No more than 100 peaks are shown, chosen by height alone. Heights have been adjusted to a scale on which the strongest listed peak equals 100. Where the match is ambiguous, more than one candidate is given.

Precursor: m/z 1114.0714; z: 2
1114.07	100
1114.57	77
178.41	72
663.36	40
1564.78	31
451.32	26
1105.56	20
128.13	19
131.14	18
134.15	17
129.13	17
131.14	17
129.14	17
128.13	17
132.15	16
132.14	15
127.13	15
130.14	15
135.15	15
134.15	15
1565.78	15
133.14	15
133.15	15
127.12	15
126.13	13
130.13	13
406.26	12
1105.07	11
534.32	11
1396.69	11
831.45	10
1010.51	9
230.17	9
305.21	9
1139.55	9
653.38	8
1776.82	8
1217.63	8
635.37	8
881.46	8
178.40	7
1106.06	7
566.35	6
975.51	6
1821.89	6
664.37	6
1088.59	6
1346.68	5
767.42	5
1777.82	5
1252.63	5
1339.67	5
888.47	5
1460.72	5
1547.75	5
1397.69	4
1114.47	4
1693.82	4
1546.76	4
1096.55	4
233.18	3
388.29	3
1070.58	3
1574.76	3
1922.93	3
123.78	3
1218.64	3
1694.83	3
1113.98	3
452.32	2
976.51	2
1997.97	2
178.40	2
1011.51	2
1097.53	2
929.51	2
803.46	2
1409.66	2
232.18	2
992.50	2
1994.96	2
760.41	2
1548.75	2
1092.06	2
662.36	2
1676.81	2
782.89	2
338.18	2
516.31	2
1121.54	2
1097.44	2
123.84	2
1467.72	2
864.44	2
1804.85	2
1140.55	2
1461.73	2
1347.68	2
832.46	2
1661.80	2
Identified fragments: 1114.07 precursor++; 1114.57 precursor++ 13C; 663.36 b3+; 1564.78 y12+; 451.32 y1+; 1105.56 precursor-NH3++; 128.13 reporter ion; 131.14 reporter ion; 134.15 reporter ion; 129.13 reporter ion; 131.14 reporter ion; 129.14 reporter ion; 128.13 reporter ion; 132.15 reporter ion; 132.14 reporter ion; 127.13 reporter ion; 130.14 reporter ion; 135.15 reporter ion; 134.15 reporter ion; 1565.78 y12+ 13C; 133.14 reporter ion; 133.15 reporter ion; 127.12 reporter ion; 126.13 reporter ion; 130.13 reporter ion; 406.26 b1+; 1105.07 precursor-H2O++; 534.32 b2+; 1396.69 y10+; 831.45 b5+; 1010.51 y6+; 305.21 intact tag; 1139.55 y7+; 653.38 y3+; 1776.82 b14+; 1217.63 b9+; 635.37 a3+; 881.46 y5+; 1106.06 precursor-NH3++ 13C; 566.35 y2+; 975.51 b7+; 1821.89 y14+; 664.37 b3+ 13C; 1088.59 b8+; 1346.68 b10+; 767.42 y4+; 1777.82 b14+ 13C; 1252.63 y8+; 1339.67 y9+; 888.47 b6+; 1460.72 b11+; 1547.75 y12-NH3+; 1397.69 y10+ 13C; 1693.82 y13+; 1546.76 y12-H2O+; 1070.58 b8-H2O+; 1574.76 b12+; 1218.64 b9+ 13C; 1694.83 y13+ 13C; 452.32 y1+ 13C; 976.51 b7+ 13C; 1011.51 y6+ 13C; 803.46 a5+; 992.50 y6-H2O+; 760.41 b4+; 1548.75 y12-NH3+ 13C; 782.89 y12++; 516.31 b2-H2O+; 1121.54 y7-H2O+; 1467.72 y11+; 864.44 y5-NH3+; 1804.85 y14-NH3+; 1140.55 y7+ 13C; 1461.73 b11+ 13C; 1347.68 b10+ 13C; 832.46 b5+ 13C; 1661.80 b13+
Proposed sequence: [+304.2071]-TQEPAGSLEENNSDK[+304.2071] (confidence 99%)
PTMs: a TMTpro tag on the N-terminus and a TMTpro tag on K15
Formula: C80[13C]14H153N21[15N]4O36
Monoisotopic mass: 2226.1261 Da
Precursor error: +1.0 ppm
Cleavages seen: 14 of 14
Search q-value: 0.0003
Protein's organism: Homo sapiens
Observed mass: 2226.128 Da

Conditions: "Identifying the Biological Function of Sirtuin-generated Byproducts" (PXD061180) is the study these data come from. The sample originates from Homo sapiens. The study asks whether O-acetyl-ADP-ribose, a byproduct of sirtuin deacetylation, and related metabolites bind proteins. HCT116 cell lysates were treated with water or each metabolite, heated over a temperature gradient, and the soluble proteome was quantified in one TMTpro multiplex using a proteome integral solubility (PISA) assay. The runs are basic reversed-phase fractions of that single multiplex. Protease for the digest: trypsin. Acquired on Orbitrap Fusion Lumos with HCD.